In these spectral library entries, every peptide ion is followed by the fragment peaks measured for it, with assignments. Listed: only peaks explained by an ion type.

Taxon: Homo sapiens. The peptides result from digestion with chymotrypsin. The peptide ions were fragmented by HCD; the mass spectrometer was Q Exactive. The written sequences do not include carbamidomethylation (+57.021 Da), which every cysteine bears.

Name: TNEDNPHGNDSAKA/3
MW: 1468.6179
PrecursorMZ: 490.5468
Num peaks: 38
172.071 18 internal-GN
188.103 17 a2
198.087 20 b2-H2O
199.072 39 b2-NH3
200.139 24 y2-H2O
201.123 16 y2-NH3
207.123 10 internal-PH-CO
216.098 100 b2
218.150 94 y2
226.082 7 internal-NE-H2O
227.066 8 internal-ED-H2O
230.076 10 internal-DN
235.120 15 internal-PH
244.092 27 internal-NE
245.075 7 internal-ED
289.187 16 y3
328.112 17 b3-NH3
341.108 11 internal-NED-H2O
345.139 13 b3
359.118 11 internal-NED
376.219 30 y4
400.186 69 y8^2
439.709 16 y9-H2O^2
443.143 8 b4-NH3
448.714 81 y9^2
484.874 9 precursor-NH3^3
497.227 9 y10-NH3^2
505.736 21 y10^2
521.212 15 internal-PHGND
554.734 9 y11-NH3^2
563.247 34 y11^2
618.765 41 y12-H2O^2
627.769 55 y12^2
662.312 64 y7
676.278 61 y13-NH3^2
684.790 35 y13^2
799.374 28 y8
896.418 50 y9
Certainty: 0.99

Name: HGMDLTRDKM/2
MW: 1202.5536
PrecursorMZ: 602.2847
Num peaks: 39
150.058 1 y1
167.093 9 a2
195.088 63 b2
216.133 1 internal-DK-CO
244.129 2 internal-DK
278.153 8 y2
304.096 1 internal-GMD
308.117 14 b3-H2O
326.128 10 b3
375.168 1 y3-H2O
393.180 2 y3
406.199 2 b7^2
423.147 2 b4-H2O
441.155 19 b4
463.711 10 b8^2
501.274 2 internal-TRDK
518.753 5 b9-H2O^2
526.244 2 a5
527.759 42 b9^2
533.755 9 y9^2
554.238 4 b5
593.279 34 precursor-H2O^2
650.328 9 y5
655.285 2 b6
746.390 2 y6-NH3
763.412 28 y6
794.362 1 b7-NH3
811.387 2 b7
860.428 5 y7-H2O
878.440 25 y7
909.386 2 b8-NH3
926.414 6 b8
991.468 1 y8-H2O
992.459 2 y8-NH3
1009.480 39 y8
1048.495 3 y9-H2O
1049.479 5 y9-NH3
1054.514 1 b9
1066.501 100 y9
Certainty: 0.99

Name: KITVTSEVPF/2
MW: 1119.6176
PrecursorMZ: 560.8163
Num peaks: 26
120.081 13 imm F
166.086 15 y1
169.133 11 internal-VP-CO
183.113 1 internal-TV-H2O
197.129 10 internal-VP
199.072 2 internal-SE-H2O
201.124 1 internal-TV
214.191 1 a2
215.140 1 internal-IT
217.081 1 internal-SE
229.118 1 internal-EV
242.185 2 b2
263.139 100 y2
318.128 2 internal-TSE
343.235 1 b3
362.208 7 y3
417.198 4 internal-VTSE
424.292 1 b4-H2O
442.302 3 b4
525.340 1 b5-H2O
543.351 2 b5
612.374 1 b6-H2O
759.425 13 b7
830.497 8 a8
840.484 6 b8-H2O
858.492 19 b8
Certainty: 0.99

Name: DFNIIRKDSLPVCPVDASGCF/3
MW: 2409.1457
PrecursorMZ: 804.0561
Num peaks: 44
120.081 96 imm F
133.043 72 imm C(cam)
145.060 7 internal-SG
166.086 100 y1
169.133 33 internal-PV-CO
190.065 10 internal-GC-CO
197.128 16 internal-PV
218.059 30 internal-GC
235.107 22 a2
263.103 9 b2
305.092 14 internal-SGC
308.106 15 y2-H2O
312.155 31 internal-PVD
326.117 60 y2
357.158 51 internal-PVC
377.146 28 b3
383.138 11 y3
383.193 13 internal-PVDA
470.170 5 y4
470.228 7 internal-PVDAS
472.186 15 internal-CPVD
553.284 9 internal-PVCPV
601.833 5 b10^2
603.314 6 b5
668.305 19 internal-PVCPVD
699.892 17 b12^2
759.414 10 b6
770.902 7 b13-H2O^2
771.401 11 b13-H2O^2 iso1
779.904 48 b13^2
852.350 20 y8
877.966 17 b15^2
935.481 43 b16^2
970.999 13 b17^2
1002.534 6 b8
1012.387 5 y9
1014.518 7 b18^2
1034.018 9 b19-H2O^2
1043.021 11 b19^2
1185.637 6 b10-NH3
1202.651 36 b10
1208.511 5 y11
1398.771 14 b12
1558.809 6 b13
Certainty: 0.99

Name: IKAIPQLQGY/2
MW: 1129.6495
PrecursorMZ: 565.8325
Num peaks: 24
136.076 32 imm Y
182.081 60 y1
239.102 47 y2
242.186 34 b2
295.213 8 b3-H2O
296.196 5 b3-NH3
313.223 63 b3
326.213 6 b6^2
339.202 51 internal-IPQ
349.151 18 y3-H2O
350.133 9 y3-NH3
367.159 13 y3
398.313 22 a4
409.281 5 b4-NH3
426.307 38 b4
463.218 11 y4-NH3
467.260 44 internal-PQLQ
480.246 18 y4
651.419 26 b6
688.330 25 y6-NH3
705.356 100 y6
764.502 11 b7
892.561 12 b8
949.578 6 b9
Certainty: 0.99